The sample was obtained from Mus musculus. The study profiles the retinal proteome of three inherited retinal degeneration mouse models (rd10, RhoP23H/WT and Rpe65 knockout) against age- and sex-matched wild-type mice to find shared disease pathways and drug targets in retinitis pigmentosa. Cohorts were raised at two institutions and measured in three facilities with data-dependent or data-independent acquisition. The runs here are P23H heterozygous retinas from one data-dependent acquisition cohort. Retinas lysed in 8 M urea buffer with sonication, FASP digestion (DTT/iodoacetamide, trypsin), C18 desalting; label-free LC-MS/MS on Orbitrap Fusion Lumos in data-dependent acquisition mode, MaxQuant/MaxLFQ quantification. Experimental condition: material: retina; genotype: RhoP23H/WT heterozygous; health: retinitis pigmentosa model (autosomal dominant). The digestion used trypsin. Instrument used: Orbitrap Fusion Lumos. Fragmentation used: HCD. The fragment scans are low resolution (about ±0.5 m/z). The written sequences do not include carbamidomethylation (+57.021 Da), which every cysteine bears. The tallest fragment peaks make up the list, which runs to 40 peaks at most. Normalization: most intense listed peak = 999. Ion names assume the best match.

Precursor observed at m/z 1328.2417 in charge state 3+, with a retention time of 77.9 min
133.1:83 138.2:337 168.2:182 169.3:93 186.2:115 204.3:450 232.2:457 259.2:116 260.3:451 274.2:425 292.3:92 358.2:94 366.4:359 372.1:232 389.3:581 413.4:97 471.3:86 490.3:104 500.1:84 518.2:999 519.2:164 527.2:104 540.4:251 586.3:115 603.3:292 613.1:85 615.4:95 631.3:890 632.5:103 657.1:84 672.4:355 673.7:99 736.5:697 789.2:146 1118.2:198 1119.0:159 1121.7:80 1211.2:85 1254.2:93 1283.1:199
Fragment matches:
y4: 540.4
y6 +PV: 736.5
y22²⁺: 1254.2
y23²⁺ +G: 1283.1
b2 +CV: 260.3
b3 +E: 389.3
b4 +E: 518.2
b5 +L: 631.3
a1: 133.1
a2: 232.2
a4: 490.3
a5: 603.3
b4 M+1: 519.2
What it could be:
- CVEELPEWNFDGSSTFQSEGSNSDMYLHPVAM(+15.99)FR: 60%
Measured neutral mass: 3981.703 Da